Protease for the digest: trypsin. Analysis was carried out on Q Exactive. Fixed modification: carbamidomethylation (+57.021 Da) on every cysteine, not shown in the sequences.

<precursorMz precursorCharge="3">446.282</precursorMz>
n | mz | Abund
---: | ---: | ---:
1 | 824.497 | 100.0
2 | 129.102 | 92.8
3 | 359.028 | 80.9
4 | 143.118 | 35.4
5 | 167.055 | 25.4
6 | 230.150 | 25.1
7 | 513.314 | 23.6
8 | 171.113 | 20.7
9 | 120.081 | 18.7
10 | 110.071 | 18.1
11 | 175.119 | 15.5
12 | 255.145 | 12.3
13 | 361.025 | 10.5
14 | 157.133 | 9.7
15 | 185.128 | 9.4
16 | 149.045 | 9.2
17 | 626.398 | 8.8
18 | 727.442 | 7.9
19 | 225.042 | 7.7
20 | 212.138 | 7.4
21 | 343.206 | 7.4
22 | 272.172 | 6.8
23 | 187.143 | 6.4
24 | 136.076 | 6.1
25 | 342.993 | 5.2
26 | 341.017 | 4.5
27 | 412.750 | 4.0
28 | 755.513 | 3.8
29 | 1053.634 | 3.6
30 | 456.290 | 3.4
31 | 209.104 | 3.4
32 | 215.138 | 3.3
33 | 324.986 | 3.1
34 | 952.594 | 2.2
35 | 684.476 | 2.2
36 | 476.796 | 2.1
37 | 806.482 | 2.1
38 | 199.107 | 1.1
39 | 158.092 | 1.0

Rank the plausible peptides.
VALTKPTLGLAPR
Probability: 99%

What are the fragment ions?
143.118: a2+, 157.133: internal AL-CO, 158.092: y1-NH3+, 171.113: b2+, 175.119: y1+, 185.128: internal AL, 187.143: internal LT-CO, 199.107: internal PT, 212.138: internal TK-H2O, 215.138: internal LT, 230.150: internal TK, 255.145: y2-NH3+, 272.172: y2+, 343.206: y3+, 412.750: y8++, 456.290: y4+, 476.796: y9++, 513.314: y5+, 626.398: y6+, 727.442: y7+, 806.482: y8-H2O+, 824.497: y8+, 952.594: y9+, 1053.634: y10+

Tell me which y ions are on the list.
y1, y2, y3, y4, y5, y6, y7, y8, y9 and y10.